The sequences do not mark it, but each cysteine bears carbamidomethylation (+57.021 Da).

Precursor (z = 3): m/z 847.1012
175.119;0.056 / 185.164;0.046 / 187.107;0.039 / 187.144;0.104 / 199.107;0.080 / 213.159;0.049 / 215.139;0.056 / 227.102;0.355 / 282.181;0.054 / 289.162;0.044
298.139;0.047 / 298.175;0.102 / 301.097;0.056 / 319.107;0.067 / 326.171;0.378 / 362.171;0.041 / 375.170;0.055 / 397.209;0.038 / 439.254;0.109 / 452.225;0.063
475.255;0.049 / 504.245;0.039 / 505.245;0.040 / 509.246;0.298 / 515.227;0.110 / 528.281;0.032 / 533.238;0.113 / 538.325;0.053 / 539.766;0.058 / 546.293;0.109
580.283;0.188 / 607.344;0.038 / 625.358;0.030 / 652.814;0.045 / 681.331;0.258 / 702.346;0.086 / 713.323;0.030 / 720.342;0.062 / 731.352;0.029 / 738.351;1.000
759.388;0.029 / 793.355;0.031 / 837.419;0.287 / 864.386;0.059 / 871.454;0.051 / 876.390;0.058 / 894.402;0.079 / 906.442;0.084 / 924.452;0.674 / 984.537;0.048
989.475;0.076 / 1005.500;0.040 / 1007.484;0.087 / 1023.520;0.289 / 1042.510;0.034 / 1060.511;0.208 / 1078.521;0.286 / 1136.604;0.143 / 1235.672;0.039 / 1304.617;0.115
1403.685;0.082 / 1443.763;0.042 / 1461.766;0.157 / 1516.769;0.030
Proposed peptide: TLCGTPTYLAPEVLVSVGTAGYNR
Chance of being right: 0.99
Also possible: none
Modified residues: only the fixed ones; Formula: C112H179N29O36S; Intensity explained: 90%; Bonds covered: 18 of 23; Order taken from the database: T1-L2, G4-T5, P6-Y8, P11-E12
Annotation:
ion	m/z
y1+	175.119
int VL-CO	185.164
int VS	187.107
a2+	187.144
int TP	199.107
int VL	213.159
b2+	215.139
int PE	227.102
int LAP	282.181
y2+	289.162
int APE	298.139
int CGT-H2O	301.097
int CGT	319.107
int PEV	326.171
int PTY	362.171
b3+	375.170
int APEV	397.209
int PEVL	439.254
y3+	452.225
int PTYL	475.255
a5+	505.245
y4+	509.246
b5-H2O+	515.227
b5+	533.238
int PEVLV	538.325
int PTYLA	546.293
y5+	580.283
int PEVLVS	625.358
y6+	681.331
b7-H2O+	713.323
y7-H2O+	720.342
y7+	738.351
y8+	837.419
b8-H2O+	876.390
b8+	894.402
y9-H2O+	906.442
y9+	924.452
b9-H2O+	989.475
b9+	1007.484
y10+	1023.520
b10-H2O+	1060.511
b10+	1078.521
y11+	1136.604
y12+	1235.672
b12+	1304.617
b13+	1403.685
y14-H2O+	1443.763
y14+	1461.766
b14+	1516.769

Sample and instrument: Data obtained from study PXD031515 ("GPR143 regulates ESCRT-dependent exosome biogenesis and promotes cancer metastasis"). Biological source: Homo sapiens. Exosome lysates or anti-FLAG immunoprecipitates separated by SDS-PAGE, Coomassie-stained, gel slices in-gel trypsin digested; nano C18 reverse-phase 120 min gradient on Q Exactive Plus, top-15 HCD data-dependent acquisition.